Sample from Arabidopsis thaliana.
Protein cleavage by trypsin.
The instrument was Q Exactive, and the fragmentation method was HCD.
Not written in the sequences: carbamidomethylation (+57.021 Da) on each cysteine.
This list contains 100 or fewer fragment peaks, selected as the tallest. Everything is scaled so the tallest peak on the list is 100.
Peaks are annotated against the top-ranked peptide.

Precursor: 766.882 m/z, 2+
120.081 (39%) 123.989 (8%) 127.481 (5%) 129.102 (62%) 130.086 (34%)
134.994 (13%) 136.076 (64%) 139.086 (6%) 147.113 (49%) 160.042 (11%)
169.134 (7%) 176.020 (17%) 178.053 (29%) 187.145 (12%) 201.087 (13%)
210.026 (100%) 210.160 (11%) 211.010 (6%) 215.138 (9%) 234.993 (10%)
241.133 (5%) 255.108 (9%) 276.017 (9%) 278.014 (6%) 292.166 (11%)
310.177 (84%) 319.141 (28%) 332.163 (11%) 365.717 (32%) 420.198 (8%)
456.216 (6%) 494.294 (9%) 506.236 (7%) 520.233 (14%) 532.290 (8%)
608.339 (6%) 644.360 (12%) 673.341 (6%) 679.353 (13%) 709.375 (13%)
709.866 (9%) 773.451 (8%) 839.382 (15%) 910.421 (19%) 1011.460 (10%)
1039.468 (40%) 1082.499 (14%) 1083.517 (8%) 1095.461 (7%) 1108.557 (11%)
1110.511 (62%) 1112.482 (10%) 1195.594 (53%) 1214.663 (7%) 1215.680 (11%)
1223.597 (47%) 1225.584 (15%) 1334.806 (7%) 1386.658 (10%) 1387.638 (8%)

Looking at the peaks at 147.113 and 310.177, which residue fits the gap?
A difference of 163.064 is observed; it matches tyrosine (Y), residue mass 163.063.

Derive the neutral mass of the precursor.
Result 1531.749 Da; calc: (m/z − 1.00728) × 2.

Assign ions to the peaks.
147.113: y1 +K; 310.177: y2 +Y; 494.294: y4 +AI; 709.375: y11++; 532.290: b4; 679.353: b5 +F; 839.382: b6 +C; 420.198: b6++; 910.421: b7 +A; 1039.468: b8 +E; 520.233: b8++; 1110.511: b9 +A; 1223.597: b10 +I; 1386.658: b11 +Y; 129.102: y1-H2O; 130.086: y1-NH3; 292.166: y2-H2O; 255.108: b2-NH3; 1195.594: a10; 201.087: internal AE; 120.081: Imm-F; 136.076: Imm-Y

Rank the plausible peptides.
- DRFLFCAEAIYK (99%)

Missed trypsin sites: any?
1; cleavage was missed after R2.

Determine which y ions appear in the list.
y1, y2, y4 and y11.

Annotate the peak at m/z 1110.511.
The peak at m/z 1110.511 is the ion b9, which here means the first 9 residues (DRFLFCAEA), charge 1+.

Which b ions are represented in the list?
b4, b5, b6, b7, b8, b9, b10 and b11.